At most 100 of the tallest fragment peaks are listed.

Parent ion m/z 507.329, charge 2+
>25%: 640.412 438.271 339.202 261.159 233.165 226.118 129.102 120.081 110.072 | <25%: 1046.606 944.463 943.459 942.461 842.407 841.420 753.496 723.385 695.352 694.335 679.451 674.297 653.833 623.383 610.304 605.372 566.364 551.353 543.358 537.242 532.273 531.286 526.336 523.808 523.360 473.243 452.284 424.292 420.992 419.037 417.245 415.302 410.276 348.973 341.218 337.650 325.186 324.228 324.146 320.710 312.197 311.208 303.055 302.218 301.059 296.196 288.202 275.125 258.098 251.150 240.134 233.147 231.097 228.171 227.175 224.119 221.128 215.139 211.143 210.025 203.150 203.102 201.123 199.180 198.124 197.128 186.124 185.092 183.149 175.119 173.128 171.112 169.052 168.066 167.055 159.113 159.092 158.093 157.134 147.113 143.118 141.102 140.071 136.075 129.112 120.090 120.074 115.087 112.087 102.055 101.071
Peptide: ILWVKLNK (35%)
Precursor neutral mass: 1012.643 Da
Fragment annotation:
y1-H2O: 129.102
y1: 147.113
immonium W: 159.092
a2: 199.180
b2: 227.175
y2: 261.159
b5-NH3++: 312.197
b5++: 320.710
b5-NH3: 623.383
b5: 640.412
b6: 753.496

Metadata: The sample derives from Sus scrofa domesticus. The sample: strain: primary endometrial cells; material: extracellular vesicles from cell culture medium; medium: DMEM without fetal bovine serum. Protease: trypsin. Instrument for these spectra: Q Exactive.